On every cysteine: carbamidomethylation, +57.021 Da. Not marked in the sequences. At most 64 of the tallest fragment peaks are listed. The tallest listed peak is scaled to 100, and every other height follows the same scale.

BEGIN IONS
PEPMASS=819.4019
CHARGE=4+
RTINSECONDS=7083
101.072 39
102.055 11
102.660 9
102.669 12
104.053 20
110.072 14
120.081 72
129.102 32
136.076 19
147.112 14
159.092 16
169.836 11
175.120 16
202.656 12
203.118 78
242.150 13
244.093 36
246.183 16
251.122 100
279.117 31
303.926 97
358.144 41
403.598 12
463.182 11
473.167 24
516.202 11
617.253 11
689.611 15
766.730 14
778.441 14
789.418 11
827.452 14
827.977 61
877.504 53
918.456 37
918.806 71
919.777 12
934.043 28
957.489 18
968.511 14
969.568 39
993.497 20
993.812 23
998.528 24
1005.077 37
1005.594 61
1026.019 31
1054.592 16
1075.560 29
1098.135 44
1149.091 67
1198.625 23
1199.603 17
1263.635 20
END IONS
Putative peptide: FMQDPMEVFVDDETKLTLHGLQQYYVK, probability 90%
PTMs: none | Chemical formula: C149H224N34O45S2 | Precursor mass error: +1.8 ppm | Bond coverage: 10 of 26 | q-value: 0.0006
Fragment matches: 147.112 [y_1], 246.183 [y_2], 998.528 [y_8], 968.511 [y_16^2+], 1026.019 [y_17^2+], 1075.560 [y_18^2+], 1149.091 [y_19^2+], 1198.625 [y_20^2+], 918.456 [y_23^3+], 279.117 [b_2], 129.102 [y_1-18], 251.122 [a_2], 358.144 [internal-PME], 473.167 [internal-DPME], 101.072 [immonium Q], 102.055 [immonium E], 104.053 [immonium M], 110.072 [immonium H], 120.081 [immonium F], 136.076 [immonium Y]

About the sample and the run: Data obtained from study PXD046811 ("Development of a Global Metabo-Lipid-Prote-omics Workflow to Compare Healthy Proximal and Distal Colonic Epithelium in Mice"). Sampled organism(s): Mus musculus. The proteins had been digested by trypsin. Acquired on Q Exactive HF-X with HCD.